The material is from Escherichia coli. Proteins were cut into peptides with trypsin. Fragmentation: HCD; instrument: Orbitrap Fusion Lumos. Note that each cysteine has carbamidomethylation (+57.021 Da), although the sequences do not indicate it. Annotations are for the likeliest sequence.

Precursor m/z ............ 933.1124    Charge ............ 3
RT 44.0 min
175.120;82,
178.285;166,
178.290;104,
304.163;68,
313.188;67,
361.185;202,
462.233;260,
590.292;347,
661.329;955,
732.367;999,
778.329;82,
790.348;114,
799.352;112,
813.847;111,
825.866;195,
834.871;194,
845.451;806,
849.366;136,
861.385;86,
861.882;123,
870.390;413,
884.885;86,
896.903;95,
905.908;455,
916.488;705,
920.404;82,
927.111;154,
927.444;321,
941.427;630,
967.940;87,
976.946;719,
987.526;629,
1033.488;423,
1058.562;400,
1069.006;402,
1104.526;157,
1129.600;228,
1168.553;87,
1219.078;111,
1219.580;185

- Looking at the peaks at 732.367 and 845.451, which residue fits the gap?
  The match is leucine or isoleucine (L/I): gap 113.084, residue mass 113.084.

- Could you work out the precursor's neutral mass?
  From (m/z − 1.00728) × 3 we get 2796.315 Da.

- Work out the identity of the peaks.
  * 175.12 = y1
* 304.16 = y2
* 313.19 = b3
* 361.19 = y3
* 462.23 = y4
* 590.29 = y5
* 661.33 = y6
* 732.37 = y7
* 790.35 = b14-H2O++
* 799.35 = b14++
* 825.87 = b15-H2O++
* 834.87 = b15++
* 845.45 = y8
* 861.39 = b16-H2O++
* 861.88 = b16-NH3++
* 870.39 = b16++
* 896.90 = b17-H2O++
* 905.91 = b17++
* 916.49 = y9
* 927.11 = prec-H2O+++
* 927.44 = prec-NH3+++
* 941.43 = b18++
* 967.94 = b19-H2O++
* 976.95 = b19++
* 987.53 = y10
* 1033.49 = b20++
* 1058.56 = y11
* 1069.01 = b21++
* 1104.53 = b22++
* 1129.60 = y12
* 1168.55 = b23++
* 1219.08 = b24++
* 1219.58 = b24++ iso1

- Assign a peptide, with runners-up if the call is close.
  LAQMQQLSHQDDDSAAAAALAAQTGER - very high, 99%